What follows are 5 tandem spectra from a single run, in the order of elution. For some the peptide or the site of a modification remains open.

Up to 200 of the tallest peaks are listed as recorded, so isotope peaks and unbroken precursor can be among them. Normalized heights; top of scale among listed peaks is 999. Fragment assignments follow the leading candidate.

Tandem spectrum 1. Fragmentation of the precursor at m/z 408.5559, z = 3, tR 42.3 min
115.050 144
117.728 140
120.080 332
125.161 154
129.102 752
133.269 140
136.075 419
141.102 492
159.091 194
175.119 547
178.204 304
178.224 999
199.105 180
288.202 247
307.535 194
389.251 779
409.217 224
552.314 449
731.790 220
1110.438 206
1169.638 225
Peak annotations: 175.119 -> y1 +R, 288.202 -> y2 +I, 389.251 -> y3 +T, 552.314 -> y4 +Y, 136.075 -> Y immonium, 159.091 -> W immonium
Top hit: KWDK(gg)YTIR (prob. 0.95)
Explained intensity: 36%
Backbone bonds with an ion: 4 of 7
Residues whose order the peaks leave open: K1-K4

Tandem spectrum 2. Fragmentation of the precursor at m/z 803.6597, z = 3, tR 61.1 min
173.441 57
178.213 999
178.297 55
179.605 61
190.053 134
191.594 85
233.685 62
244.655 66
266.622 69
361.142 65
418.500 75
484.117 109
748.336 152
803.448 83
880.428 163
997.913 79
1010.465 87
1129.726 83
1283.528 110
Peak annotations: 880.428 -> y8, 1283.528 -> y12, 190.053 -> b1 +(ac)-M(ox)
Top hit: (ac)-M(ox)DGEEK(gg)TYGGC(cam)EGPDAMYVK (prob. 0.60)

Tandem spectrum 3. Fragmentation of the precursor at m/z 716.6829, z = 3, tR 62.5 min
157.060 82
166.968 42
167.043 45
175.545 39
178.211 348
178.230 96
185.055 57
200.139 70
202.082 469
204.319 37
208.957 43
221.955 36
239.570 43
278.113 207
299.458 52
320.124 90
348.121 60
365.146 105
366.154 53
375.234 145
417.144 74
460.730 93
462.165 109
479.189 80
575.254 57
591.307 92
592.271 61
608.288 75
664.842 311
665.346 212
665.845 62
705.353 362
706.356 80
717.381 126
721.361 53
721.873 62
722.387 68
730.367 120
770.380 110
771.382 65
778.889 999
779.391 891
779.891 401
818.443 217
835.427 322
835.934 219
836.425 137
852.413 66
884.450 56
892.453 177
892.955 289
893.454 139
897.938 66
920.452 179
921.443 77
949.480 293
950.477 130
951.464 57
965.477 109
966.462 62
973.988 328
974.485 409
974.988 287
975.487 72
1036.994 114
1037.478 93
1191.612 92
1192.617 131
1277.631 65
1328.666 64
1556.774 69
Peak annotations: 375.234 -> y3 +LSR, 591.307 -> y5 +TD, 705.353 -> y6 +N, 818.443 -> y7 +I, 949.480 -> y8 +M, 1191.612 -> y9 +K(gg), 1328.666 -> y10 +H, 664.842 -> y10++, 730.367 -> y11++ +M, 1556.774 -> y12 +P, 778.889 -> y12++, 835.427 -> y13++ +L, 892.453 -> y14++ +N, 973.988 -> y15++ +Y, 202.082 -> b2 +SN, 365.146 -> b3 +Y, 479.189 -> b4 +N, 592.271 -> b5 +L, 721.361 -> y11-H2O++, 770.380 -> y12-NH3++, 965.477 -> y15-NH3++, 185.055 -> b2-NH3, 348.121 -> b3-NH3, 462.165 -> b4-NH3, 575.254 -> b5-NH3, 278.113 -> NY internal, 665.346 -> y10++ M+1, 665.845 -> y10++ M+2, 706.356 -> y6 M+1, 779.391 -> y12++ M+1, 779.891 -> y12++ M+2, 835.934 -> y13++ M+1, 892.955 -> y14++ M+1, 893.454 -> y14++ M+2, 950.477 -> y8 M+1, 974.485 -> y15++ M+1, 974.988 -> y15++ M+2, 975.487 -> y15++ M+3, 1192.617 -> y9 M+1
Top hit: SNYNLPMHK(gg)MINTDLSR (prob. 0.99)
Explained intensity: 76%
Backbone bonds with an ion: 12 of 16
Residues whose order the peaks leave open: S1-N2, T13-D14, L15-R17

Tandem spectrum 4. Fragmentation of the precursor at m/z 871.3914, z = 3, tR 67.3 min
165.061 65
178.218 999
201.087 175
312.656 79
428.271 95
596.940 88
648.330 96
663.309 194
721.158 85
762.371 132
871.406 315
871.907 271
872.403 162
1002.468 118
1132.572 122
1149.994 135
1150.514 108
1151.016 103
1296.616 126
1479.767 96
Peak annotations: 663.309 -> y6, 762.371 -> y7 +V, 1132.572 -> y9 +QK(gg), 648.330 -> y10++ +Y, 1479.767 -> y12 +AL, 1149.994 -> y19++, 201.087 -> b2 +EA
Top hit: EAISDEDEDEALYQK(gg)VSSEQGR (prob. 0.90)
Explained intensity: 27%
Backbone bonds with an ion: 7 of 21
Residues whose order the peaks leave open: E1-A2, S4-E10, A11-L12, Q14-K15, S17-R22

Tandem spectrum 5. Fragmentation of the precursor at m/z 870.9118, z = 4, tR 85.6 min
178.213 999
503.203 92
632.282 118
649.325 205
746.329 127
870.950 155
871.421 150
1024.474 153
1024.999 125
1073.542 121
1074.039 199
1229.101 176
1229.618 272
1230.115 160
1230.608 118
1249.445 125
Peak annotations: 649.325 -> y5, 1073.542 -> y16++, 1229.101 -> y19++ +PDV, 632.282 -> b5, 746.329 -> b6 +N, 1074.039 -> y16++ M+1
Top hit: HFTVM(ox)NYDPDVVLK(gg)QVHC(cam)EEFIPEFEK (prob. 0.60)

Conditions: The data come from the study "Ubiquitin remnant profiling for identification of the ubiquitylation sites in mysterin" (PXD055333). The sample was sourced from Homo sapiens. Experimental condition: strain: HEK293T; material: cells; genotype: mysterin RING finger mutant (H4014N) overexpression; extract: K-ε-GG ubiquitin remnant peptide enrichment. The peptides come from proteins digested with trypsin. MS/MS on Orbitrap Fusion Lumos, fragmentation by HCD.